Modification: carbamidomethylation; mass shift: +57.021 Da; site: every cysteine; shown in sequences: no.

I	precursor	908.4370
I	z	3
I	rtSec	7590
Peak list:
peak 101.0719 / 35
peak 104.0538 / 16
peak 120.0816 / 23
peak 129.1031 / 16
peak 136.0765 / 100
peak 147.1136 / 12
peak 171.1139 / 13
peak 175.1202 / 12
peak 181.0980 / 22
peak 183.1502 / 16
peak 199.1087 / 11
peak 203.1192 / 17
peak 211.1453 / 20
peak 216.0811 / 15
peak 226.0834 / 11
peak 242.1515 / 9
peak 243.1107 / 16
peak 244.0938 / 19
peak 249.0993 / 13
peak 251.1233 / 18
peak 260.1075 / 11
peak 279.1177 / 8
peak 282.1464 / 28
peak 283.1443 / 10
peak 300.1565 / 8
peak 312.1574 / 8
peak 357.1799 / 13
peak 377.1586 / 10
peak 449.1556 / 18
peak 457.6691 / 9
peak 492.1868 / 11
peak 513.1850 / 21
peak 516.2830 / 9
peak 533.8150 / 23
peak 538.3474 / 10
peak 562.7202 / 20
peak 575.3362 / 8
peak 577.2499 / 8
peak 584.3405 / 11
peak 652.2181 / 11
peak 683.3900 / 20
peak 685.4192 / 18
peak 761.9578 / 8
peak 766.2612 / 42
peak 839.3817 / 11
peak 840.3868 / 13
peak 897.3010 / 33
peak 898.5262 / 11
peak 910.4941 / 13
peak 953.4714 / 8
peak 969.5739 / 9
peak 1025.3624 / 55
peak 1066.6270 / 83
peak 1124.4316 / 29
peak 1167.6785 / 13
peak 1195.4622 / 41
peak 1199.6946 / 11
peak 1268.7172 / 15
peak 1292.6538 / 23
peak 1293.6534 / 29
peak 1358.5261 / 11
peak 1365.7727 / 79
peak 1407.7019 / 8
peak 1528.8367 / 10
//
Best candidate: [Gln->pyro-Glu]-QHQDCNMQVAYPTTPANVFHLLR
Assignment confidence: 0.99
Mods: cyclisation to pyroglutamate on the N-terminus
Elemental formula: C119H179N35O35S2
Calculated mass: 2722.2744 Da
Share of listed intensity explained: 74%
From protein: 2-oxoglutarate dehydrogenase, mitochondrial (KGD1, A0A1D8PJ26)
Organism: Candida albicans
Precursor neutral mass: 2722.289 Da
Order not fixed by the main ion series: Q1-H2, N17-V18, H20-L22
Peak labels:
  101.0719 imm(Q)
  104.0538 imm(M)
  120.0816 imm(F)
  136.0765 imm(Y)
  171.1139 internal VA
  175.1202 y1+
  181.0980 internal PT-H2O
  199.1087 internal PT
  244.0938 internal QD
  249.0993 b2+
  260.1075 internal MQ
  282.1464 internal PTT-H2O
  283.1443 internal PAN
  300.1565 internal PTT
  377.1586 b3+
  449.1556 b7++
  492.1868 b4+
  513.1850 b8++
  533.8150 y9++
  538.3474 y4+
  562.7202 b9++
  575.3362 y10-H2O++
  584.3405 y10++
  652.2181 b5+
  683.3900 y12++
  685.4192 y5+
  766.2612 b6+
  897.3010 b7+
  898.5262 y7+
  969.5739 y8+
  1025.3624 b8+
  1066.6270 y9+
  1124.4316 b9+
  1167.6785 y10+
  1195.4622 b10+
  1268.7172 y11+
  1358.5261 b11+
  1365.7727 y12+
  1528.8367 y13+

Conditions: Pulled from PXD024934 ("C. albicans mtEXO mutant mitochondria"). Origin (species): Candida albicans. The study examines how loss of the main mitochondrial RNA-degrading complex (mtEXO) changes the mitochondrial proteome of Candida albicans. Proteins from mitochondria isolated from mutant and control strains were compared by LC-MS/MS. Recorded for this sample: material: isolated mitochondria; extract: FASP trypsin digest. Proteins were subjected to digestion with trypsin. Fragmentation by HCD; spectra measured on LTQ Orbitrap Elite.